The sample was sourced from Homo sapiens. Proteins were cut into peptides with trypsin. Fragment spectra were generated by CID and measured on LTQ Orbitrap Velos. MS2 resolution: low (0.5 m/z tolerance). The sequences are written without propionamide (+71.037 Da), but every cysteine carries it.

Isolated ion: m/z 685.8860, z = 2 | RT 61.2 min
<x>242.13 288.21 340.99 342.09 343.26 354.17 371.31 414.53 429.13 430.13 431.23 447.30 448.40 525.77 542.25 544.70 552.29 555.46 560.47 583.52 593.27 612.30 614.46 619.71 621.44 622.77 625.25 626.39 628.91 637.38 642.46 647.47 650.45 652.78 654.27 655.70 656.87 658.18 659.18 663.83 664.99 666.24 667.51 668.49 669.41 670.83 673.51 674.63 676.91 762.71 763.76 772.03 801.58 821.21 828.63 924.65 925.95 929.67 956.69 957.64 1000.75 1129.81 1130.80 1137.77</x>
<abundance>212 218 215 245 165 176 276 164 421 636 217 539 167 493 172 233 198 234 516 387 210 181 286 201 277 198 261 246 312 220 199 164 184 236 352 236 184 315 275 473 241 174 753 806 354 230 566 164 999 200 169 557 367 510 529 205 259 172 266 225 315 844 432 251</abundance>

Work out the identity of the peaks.
b_2+ 242.13; b_3+ 371.31; y_4+ 447.30; y_4+ M+1 448.40; b_5-H2O+ 552.29; y_5+ 560.47; y_6+ 673.51; y_6+ M+1 674.63; p-H2O++ 676.91; y_7+ 801.58; b_8+ 924.65; y_8+ 929.67; y_9+ 1000.75; y_10+ 1129.81; y_10+ M+1 1130.80; b_10+ 1137.77

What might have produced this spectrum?
- LQEAQQILNVSK [99%]

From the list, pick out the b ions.
b2, b3, b8 and b10.